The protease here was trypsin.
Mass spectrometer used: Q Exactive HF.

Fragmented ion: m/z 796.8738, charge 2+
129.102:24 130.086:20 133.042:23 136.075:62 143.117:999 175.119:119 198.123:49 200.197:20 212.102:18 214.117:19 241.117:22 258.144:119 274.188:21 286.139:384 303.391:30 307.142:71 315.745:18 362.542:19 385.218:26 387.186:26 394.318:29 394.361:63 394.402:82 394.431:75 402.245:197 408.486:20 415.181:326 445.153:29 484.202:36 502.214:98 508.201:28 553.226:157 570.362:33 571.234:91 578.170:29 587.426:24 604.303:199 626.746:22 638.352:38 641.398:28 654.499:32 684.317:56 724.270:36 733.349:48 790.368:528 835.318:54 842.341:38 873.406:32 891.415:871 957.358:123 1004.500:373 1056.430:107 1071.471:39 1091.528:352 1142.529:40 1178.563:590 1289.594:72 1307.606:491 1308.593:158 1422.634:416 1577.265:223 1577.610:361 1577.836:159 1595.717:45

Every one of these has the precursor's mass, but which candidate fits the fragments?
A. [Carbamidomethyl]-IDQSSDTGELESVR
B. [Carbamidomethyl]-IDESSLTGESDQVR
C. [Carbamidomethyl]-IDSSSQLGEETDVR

The answer is B.

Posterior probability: 85%
Annotation:
143.117: a1+
891.415: y8+
1178.563: y11+
790.368: y7+
1307.606: y12+
1422.634: y13+
286.139: b2+
1004.500: y9+
1091.528: y10+
415.181: b3+
604.303: y5+
402.245: y3+
175.119: y1+
258.144: a2+
502.214: b4+
571.234: b5-H2O+
1289.594: y12-H2O+
684.317: b6-H2O+
733.349: y6+
484.202: b4-H2O+
873.406: y8-H2O+
387.186: a3+
385.218: y3-NH3+
274.188: y2+